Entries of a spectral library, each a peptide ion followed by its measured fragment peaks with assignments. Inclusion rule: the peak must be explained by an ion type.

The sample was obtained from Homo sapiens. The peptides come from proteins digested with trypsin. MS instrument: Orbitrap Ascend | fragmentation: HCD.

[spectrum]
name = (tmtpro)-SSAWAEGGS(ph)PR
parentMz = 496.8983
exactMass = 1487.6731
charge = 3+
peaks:
159.091 | 999 <Imm-W>
173.092 | 76 <internal-AE-28>
175.119 | 95 <y1>
199.611 | 38 <y4-98^2+>
201.087 | 61 <internal-AE>
272.171 | 467 <y2>
392.246 | 57 <b1>
398.214 | 94 <y4-98>
451.283 | 29 <a2>
455.235 | 463 <y5-98>
461.268 | 86 <b2-18>
479.278 | 218 <b2>
522.320 | 179 <a3>
532.305 | 96 <b3-18>
550.315 | 892 <b3>
553.212 | 182 <y5>
584.278 | 384 <y6-98>
655.315 | 290 <y7-98>
664.244 | 105 <y6-18>
682.254 | 82 <y6>
708.400 | 106 <a4>
736.394 | 276 <b4>
753.291 | 117 <y7>
807.432 | 84 <b5>
Probability correct: 0.99